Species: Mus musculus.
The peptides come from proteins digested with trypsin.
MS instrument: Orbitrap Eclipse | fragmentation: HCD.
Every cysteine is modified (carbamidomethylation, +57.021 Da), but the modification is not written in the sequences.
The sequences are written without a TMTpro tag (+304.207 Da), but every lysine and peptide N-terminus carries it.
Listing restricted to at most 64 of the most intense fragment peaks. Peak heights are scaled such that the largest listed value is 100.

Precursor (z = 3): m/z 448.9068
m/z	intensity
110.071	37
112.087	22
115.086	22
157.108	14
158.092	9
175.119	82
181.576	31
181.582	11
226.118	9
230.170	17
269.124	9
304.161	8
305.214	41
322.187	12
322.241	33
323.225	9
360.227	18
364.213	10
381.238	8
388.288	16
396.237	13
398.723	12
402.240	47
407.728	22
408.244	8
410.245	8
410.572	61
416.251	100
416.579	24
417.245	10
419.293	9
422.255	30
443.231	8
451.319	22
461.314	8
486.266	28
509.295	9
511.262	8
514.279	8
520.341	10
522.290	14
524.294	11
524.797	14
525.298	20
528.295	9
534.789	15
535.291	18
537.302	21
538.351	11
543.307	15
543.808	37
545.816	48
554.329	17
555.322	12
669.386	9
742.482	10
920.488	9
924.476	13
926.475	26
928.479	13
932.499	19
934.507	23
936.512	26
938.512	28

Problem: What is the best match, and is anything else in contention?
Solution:
  SRGRS(ph)LER (prob. 0.95)

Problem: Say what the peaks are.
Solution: 175.119 (y1); 304.161 (y2); 417.245 (y3); 381.238 (b4^2); 157.108 (y1-H2O); 158.092 (y1-NH3); 486.266 (y4-H3PO4); 416.251 (precursor-H3PO4^3); 443.231 (precursor-NH3^3); 112.087 (immonium R-NH3); 305.214 (whole tag)

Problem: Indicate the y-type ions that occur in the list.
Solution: y1, y2 and y3.